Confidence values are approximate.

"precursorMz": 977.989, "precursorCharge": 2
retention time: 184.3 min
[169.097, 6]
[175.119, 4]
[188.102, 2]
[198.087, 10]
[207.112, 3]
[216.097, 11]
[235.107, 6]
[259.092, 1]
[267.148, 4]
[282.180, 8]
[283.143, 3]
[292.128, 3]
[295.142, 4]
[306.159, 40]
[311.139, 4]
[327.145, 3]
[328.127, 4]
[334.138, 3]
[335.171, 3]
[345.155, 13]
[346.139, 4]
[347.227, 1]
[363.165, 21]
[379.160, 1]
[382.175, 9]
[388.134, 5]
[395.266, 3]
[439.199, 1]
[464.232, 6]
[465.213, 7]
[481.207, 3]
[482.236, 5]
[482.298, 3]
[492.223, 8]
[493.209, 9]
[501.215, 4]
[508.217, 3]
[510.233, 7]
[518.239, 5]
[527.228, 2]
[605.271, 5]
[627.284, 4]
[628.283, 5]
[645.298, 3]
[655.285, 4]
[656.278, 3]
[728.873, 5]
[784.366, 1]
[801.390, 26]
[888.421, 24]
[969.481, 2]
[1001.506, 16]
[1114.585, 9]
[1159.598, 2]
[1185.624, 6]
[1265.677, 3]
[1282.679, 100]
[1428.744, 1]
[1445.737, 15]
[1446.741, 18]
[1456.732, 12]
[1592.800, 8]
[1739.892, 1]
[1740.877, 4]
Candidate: QSFFYPALLSPVSPDMR - 0.99
Mods: none; Molecular formula: C91H135N21O25S; Calculated monoisotopic mass: 1953.9659 Da; Backbone bonds with an ion: 13 of 16; From protein: Probable glyceraldehyde-3-phosphate dehydrogenase (PA2323, Q9I1F5); Position in protein: 395-411; Species: Pseudomonas aeruginosa; Order taken from the database: Q1-S2, P11-V12, P14-D15
Peak labels:
m/z 169.097: internal PA
m/z 175.119: y1
m/z 188.102: a2
m/z 198.087: b2-H2O
m/z 207.112: internal SF-CO
m/z 216.097: b2
m/z 235.107: internal SF
m/z 267.148: internal FF-CO
m/z 282.180: internal PAL
m/z 283.143: internal FY-CO
m/z 295.142: internal FF
m/z 306.159: y2
m/z 311.139: internal FY
m/z 335.171: a3
m/z 345.155: b3-H2O
m/z 346.139: b3-NH3
m/z 363.165: b3
m/z 382.175: internal SFF
m/z 395.266: internal PALL
m/z 482.236: a4
m/z 482.298: internal PALLS
m/z 492.223: b4-H2O
m/z 493.209: b4-NH3
m/z 501.215: y4-NH3
m/z 510.233: b4
m/z 518.239: y4
m/z 605.271: y5
m/z 655.285: b5-H2O
m/z 784.366: y7-NH3
m/z 801.390: y7
m/z 888.421: y8
m/z 969.481: precursor-NH3^2
m/z 1001.506: y9
m/z 1114.585: y10
m/z 1185.624: y11
m/z 1282.679: y12
m/z 1445.737: y13
m/z 1446.741: y13 M+1
m/z 1592.800: y14
m/z 1739.892: y15

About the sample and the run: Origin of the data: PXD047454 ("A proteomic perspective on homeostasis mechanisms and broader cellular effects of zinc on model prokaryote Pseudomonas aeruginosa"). This sample is of Pseudomonas aeruginosa PAO1 origin. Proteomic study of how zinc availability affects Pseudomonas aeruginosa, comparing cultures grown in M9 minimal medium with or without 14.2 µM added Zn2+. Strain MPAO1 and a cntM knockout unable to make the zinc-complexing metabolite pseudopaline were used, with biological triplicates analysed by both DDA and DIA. Experimental condition: material: cells; medium: M9 minimal medium; time: 16 h (mid-log phase). The digest was prepared with trypsin. Instrument of acquisition: Q Exactive.